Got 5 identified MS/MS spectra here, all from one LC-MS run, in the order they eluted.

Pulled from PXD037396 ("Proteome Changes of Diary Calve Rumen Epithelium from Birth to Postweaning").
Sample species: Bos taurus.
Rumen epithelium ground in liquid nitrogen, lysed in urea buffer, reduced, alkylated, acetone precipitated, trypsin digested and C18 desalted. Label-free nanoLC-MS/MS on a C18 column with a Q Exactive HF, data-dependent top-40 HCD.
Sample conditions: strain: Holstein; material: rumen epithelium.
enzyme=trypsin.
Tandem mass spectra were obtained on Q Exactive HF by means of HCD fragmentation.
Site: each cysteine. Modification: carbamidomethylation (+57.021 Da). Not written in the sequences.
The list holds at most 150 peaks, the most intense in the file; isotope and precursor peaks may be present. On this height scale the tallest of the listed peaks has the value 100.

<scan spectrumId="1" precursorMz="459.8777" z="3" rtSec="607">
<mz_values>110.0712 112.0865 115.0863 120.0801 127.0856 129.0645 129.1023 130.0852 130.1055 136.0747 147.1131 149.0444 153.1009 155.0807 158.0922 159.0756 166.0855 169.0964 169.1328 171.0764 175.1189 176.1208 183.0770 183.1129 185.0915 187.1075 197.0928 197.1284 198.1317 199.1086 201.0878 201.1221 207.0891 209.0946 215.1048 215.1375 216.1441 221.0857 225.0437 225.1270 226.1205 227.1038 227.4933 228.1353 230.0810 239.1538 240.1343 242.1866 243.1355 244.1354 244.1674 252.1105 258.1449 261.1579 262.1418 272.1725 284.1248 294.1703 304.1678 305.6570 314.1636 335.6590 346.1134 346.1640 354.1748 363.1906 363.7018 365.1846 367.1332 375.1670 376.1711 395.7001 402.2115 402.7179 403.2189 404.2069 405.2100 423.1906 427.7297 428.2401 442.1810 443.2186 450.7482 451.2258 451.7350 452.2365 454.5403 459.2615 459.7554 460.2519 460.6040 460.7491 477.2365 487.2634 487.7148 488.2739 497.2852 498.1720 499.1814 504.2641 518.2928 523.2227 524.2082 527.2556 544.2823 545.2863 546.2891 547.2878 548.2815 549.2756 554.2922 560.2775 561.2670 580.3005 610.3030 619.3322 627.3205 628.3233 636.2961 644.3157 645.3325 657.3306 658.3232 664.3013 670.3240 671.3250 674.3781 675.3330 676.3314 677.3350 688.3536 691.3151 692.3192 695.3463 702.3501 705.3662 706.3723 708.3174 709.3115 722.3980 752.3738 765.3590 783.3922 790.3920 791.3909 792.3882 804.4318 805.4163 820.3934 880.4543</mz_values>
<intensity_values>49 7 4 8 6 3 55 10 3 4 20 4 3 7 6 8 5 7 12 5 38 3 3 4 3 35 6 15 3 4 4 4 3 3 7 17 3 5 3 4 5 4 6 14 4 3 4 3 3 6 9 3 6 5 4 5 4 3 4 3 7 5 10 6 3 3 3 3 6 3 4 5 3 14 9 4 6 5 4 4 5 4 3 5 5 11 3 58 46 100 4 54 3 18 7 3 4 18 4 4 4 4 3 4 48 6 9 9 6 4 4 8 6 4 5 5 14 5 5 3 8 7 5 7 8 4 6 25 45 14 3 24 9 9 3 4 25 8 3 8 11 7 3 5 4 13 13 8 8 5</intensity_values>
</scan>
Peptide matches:
* HNDMPIHEAADK (confidence 99%)
Assignments:
110.07: imm. H
129.10: y_1-H2O
130.09: y_1-NH3
130.11: y_1-H2O 13C
147.11: y_1
252.11: b_2
262.14: y_2
335.66: y_6++
367.13: b_3
404.21: y_4
423.19: b_7++
487.71: b_8++
498.17: b_4
523.22: b_9++
670.32: y_6
671.33: y_6 13C
708.32: b_6
783.39: y_7
880.45: y_8

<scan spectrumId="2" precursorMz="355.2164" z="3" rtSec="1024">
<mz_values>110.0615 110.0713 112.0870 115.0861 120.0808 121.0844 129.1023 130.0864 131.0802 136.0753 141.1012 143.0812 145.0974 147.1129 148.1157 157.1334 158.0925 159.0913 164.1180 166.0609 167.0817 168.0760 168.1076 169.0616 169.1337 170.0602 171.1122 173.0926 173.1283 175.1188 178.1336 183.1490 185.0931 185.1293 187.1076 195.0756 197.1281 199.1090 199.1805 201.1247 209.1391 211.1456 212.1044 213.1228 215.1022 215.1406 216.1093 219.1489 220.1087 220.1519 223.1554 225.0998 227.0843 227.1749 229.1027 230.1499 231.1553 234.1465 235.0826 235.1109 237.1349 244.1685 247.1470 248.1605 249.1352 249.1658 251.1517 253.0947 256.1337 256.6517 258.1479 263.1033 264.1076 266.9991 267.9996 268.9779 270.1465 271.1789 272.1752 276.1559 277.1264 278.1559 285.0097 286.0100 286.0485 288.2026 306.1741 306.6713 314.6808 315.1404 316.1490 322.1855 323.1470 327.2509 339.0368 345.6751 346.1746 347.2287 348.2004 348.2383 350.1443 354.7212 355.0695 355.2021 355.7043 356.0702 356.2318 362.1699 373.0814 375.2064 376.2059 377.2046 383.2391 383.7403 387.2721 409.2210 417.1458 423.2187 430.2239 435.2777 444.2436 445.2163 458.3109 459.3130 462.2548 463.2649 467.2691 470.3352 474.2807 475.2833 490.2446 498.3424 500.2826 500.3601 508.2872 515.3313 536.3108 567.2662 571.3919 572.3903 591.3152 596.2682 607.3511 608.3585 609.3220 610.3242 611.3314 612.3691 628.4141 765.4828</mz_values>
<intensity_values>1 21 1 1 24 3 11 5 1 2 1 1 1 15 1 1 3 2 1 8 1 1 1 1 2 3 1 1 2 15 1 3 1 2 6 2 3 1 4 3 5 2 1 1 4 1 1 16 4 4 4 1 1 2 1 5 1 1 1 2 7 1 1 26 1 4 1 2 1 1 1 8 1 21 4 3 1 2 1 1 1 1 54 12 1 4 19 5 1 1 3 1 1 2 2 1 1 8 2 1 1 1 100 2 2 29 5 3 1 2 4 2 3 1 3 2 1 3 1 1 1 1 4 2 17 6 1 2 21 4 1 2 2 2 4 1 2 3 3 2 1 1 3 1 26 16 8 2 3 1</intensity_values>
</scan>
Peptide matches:
* LANHQLVLR (confidence 90%)
Assignments:
110.07: imm. H
112.09: imm. R-NH3
157.13: a_2
158.09: y_1-NH3
175.12: y_1
185.13: b_2
271.18: a_3
288.20: y_2
383.24: y_6++
383.74: y_6++ 13C
387.27: y_3
467.27: y_8-NH3++
500.36: y_4
628.41: y_5
765.48: y_6

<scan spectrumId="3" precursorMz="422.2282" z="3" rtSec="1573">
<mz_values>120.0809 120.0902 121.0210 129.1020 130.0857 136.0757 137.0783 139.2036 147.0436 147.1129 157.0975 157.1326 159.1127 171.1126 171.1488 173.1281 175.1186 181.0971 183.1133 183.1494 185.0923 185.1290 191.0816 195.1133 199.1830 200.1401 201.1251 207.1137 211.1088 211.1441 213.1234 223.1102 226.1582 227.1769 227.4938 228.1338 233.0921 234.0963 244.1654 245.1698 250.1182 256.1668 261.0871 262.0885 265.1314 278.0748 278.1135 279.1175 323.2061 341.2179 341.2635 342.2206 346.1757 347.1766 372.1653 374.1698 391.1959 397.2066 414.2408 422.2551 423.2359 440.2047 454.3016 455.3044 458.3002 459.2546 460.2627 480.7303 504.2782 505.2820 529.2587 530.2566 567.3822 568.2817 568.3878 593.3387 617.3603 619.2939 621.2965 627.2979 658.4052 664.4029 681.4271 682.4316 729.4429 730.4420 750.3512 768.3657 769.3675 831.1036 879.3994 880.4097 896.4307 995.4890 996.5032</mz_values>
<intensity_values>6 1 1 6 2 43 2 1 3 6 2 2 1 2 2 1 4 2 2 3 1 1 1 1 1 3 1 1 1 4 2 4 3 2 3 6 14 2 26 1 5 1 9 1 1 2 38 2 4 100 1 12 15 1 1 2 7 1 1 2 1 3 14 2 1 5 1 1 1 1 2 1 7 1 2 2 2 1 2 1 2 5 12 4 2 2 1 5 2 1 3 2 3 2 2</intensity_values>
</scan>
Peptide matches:
* IGVVQFSHYSK (confidence 99%)
Assignments:
120.08: imm. F
129.10: y_1-H2O
130.09: y_1-NH3
136.08: imm. Y
137.08: imm. Y 13C
147.11: y_1
171.11: b_2
397.21: y_3
440.20: y_7-NH3++
621.30: y_5
750.35: y_6-H2O
768.37: y_6
769.37: y_6 13C
879.40: y_7-NH3
880.41: y_7-NH3 13C
896.43: y_7
995.49: y_8
Probable co-eluting peptide: YNILPPK, 2+, precursor 422.75. Ions: y_2 244.17, b_2 278.11, y_3 341.22, b_3 391.20, y_4 454.30, b_4 504.28, y_5 567.38, y_6 681.43

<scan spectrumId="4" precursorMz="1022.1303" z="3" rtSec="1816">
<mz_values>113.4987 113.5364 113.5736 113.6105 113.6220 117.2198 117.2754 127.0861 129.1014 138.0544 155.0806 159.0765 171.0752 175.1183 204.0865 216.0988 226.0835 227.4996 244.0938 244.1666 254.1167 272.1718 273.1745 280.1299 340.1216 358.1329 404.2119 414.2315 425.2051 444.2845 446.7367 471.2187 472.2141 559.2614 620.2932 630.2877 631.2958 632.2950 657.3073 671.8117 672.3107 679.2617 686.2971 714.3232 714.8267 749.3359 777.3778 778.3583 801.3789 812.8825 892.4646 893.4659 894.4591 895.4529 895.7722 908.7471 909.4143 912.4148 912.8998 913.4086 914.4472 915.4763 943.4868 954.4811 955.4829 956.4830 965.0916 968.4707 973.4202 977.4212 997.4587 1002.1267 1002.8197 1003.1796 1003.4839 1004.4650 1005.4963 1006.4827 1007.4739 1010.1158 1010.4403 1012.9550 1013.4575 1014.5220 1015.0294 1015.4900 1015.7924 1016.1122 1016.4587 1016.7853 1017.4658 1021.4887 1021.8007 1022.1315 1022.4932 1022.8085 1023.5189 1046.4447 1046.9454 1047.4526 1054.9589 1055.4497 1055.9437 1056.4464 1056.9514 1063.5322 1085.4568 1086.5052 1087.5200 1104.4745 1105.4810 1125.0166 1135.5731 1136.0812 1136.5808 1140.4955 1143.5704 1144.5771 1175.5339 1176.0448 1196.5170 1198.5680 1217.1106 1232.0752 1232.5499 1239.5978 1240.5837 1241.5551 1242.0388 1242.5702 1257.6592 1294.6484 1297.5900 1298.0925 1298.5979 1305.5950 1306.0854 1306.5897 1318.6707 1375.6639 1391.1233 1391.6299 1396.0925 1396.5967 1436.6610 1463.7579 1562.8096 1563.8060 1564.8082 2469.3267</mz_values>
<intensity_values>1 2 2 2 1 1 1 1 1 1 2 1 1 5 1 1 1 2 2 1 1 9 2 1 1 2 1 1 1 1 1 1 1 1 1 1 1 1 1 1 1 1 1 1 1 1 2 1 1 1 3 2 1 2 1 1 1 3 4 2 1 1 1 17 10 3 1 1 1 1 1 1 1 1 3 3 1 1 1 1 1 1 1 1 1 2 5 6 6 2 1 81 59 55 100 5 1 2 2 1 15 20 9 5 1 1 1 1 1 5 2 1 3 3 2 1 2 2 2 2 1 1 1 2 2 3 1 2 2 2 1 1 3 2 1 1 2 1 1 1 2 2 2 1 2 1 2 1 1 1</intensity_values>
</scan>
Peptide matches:
* ENNIMITSETNTEQNLKPEEETDQEK (confidence 90%)
Assignments:
129.10: y_1-H2O
216.10: a_2
226.08: b_2-H2O
244.09: b_2
340.12: b_3-H2O
358.13: b_3
404.21: y_3
471.22: b_4
620.29: y_5
749.34: y_6
909.41: y_15++
1016.11: precursor-H2O+++
1022.13: precursor+++
1104.47: y_9
1105.48: y_9 13C
1125.02: y_19++
1175.53: y_20++
1176.04: y_20++ 13C
1232.08: y_21++
1232.55: y_10
1297.59: y_22++
1298.09: y_22++ 13C
1298.60: y_22++ 13C2

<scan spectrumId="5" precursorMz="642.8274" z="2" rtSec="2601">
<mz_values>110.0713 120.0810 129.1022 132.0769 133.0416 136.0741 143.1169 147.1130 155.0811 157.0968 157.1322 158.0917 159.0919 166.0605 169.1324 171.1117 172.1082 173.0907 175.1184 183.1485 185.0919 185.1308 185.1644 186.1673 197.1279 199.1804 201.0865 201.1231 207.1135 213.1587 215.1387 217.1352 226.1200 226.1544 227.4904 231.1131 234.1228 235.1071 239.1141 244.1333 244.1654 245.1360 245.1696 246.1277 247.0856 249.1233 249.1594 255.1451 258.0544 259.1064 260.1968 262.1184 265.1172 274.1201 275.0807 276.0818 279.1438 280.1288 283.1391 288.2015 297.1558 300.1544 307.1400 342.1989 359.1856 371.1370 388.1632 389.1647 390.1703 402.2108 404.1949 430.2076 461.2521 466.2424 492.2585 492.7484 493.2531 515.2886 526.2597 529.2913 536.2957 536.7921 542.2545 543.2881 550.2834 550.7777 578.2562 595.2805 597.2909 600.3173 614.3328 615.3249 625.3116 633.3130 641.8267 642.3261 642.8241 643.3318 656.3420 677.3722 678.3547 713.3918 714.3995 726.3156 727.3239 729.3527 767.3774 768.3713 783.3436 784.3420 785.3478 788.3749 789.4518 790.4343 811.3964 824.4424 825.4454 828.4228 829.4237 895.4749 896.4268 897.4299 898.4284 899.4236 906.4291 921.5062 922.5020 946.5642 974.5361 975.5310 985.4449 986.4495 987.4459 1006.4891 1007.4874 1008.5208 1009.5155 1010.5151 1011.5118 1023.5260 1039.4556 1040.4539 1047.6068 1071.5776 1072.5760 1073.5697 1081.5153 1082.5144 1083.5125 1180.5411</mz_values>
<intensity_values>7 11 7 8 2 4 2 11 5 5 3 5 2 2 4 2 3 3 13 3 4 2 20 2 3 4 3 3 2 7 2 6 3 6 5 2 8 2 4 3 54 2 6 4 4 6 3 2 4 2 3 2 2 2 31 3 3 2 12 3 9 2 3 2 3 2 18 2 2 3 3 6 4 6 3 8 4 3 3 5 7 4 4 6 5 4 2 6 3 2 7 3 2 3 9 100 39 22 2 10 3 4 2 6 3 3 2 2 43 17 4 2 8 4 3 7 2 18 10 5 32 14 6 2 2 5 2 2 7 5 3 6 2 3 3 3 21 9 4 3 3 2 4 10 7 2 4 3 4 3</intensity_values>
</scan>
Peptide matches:
* NFQAFGQLTMK (confidence 90%)
Assignments:
120.08: imm. F
129.10: y_1-H2O
147.11: y_1
234.12: a_2
262.12: b_2
390.17: b_3
642.82: precursor++
643.33: precursor++ 13C
677.37: y_6
824.44: y_7
825.45: y_7 13C
895.47: y_8
1006.49: y_9-NH3
1007.49: b_9
1023.53: y_9